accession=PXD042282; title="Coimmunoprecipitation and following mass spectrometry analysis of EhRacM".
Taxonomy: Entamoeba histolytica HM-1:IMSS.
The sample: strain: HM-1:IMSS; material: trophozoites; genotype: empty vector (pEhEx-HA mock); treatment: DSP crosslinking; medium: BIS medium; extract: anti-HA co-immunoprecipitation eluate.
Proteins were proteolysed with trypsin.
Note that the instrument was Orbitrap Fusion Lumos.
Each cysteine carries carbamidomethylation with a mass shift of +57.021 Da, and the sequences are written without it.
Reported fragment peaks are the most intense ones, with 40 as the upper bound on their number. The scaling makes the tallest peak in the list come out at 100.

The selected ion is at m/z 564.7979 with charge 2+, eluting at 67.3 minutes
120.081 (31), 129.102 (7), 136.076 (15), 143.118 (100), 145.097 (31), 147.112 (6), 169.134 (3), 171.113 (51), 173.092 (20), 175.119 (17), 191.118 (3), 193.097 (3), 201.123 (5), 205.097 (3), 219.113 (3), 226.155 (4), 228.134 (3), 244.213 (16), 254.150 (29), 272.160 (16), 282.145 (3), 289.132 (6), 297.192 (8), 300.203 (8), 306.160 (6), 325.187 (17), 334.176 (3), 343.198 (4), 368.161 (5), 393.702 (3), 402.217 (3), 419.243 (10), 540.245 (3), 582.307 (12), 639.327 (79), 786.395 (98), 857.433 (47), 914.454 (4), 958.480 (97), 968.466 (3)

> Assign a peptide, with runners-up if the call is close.
AVTAFGYIMR (99%)

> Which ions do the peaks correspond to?
y1 at 175.119; y2 at 306.160; y3 at 419.243; y4 at 582.307; y5 at 639.327; y6 at 786.395; y6²⁺ at 393.702; y7 at 857.433; y8 at 958.480; b2 at 171.113; b3 at 272.160; b4 at 343.198; y2-NH3 at 289.132; y3-NH3 at 402.217; b3-H2O at 254.150; b4-H2O at 325.187; a2 at 143.118; internal TA-CO at 145.097; internal TA at 173.092; internal AF-CO at 191.118; internal VT at 201.123; internal FG at 205.097; internal AF at 219.113; internal GYI at 334.176; internal FGY at 368.161; imm F at 120.081; imm Y at 136.076

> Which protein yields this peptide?
Acetyl-CoA synthetase, putative (EHI_178960, C4LUV9), residues 435 to 444.

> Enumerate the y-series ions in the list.
y1, y2, y3, y4, y5, y6, y7 and y8.

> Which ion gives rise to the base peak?
Ion: a2. m/z: 143.118. Corresponds to the first 2 residues (AV), charge 1+, minus CO.

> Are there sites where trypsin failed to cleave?
No.